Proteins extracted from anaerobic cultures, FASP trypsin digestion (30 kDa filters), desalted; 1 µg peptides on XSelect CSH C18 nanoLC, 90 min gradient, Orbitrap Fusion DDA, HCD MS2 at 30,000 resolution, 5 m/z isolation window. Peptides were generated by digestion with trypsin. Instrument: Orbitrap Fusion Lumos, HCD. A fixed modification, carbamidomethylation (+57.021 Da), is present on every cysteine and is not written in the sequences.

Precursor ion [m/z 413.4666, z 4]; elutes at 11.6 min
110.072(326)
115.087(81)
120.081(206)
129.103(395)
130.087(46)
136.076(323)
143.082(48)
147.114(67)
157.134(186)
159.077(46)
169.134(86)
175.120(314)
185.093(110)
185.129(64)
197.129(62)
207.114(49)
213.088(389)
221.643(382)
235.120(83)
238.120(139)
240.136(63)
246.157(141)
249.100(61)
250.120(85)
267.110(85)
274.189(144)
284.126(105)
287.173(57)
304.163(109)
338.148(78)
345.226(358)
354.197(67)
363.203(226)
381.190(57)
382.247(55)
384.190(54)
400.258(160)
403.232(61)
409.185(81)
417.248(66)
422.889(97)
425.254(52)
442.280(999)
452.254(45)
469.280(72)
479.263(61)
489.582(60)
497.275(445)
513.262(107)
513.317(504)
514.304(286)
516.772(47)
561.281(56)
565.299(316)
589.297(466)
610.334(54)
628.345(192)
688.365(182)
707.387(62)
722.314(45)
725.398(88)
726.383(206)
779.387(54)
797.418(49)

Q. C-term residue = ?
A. Residue: arginine (R).

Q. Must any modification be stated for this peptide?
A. No, none to report.

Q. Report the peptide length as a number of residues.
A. 15 amino acid residues.

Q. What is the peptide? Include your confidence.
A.
#1 LAAEHPSEKVGEEVR, probability 0.99

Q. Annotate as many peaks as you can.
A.
m/z 175.12: y1+
m/z 274.19: y2+
m/z 403.23: y3+
m/z 589.30: y5+
m/z 688.37: y6+
m/z 516.77: y9++
m/z 565.30: y10++
m/z 422.89: y11+++
m/z 489.58: y13+++
m/z 513.26: y14+++
m/z 185.13: b2+
m/z 157.13: a2+
m/z 338.15: AEH internal
m/z 409.19: AAEH internal
m/z 110.07: imm(H)
Looks chimeric with: KSALNPDAPVAR (3+), giving y2+ 246.16, b3+ 287.17, y3+ 345.23, b4+ 400.26, y4+ 442.28, y5+ 513.32, b5+ 514.30, y6+ 628.35, y7+ 725.40, b7+ 726.38, b8+ 797.42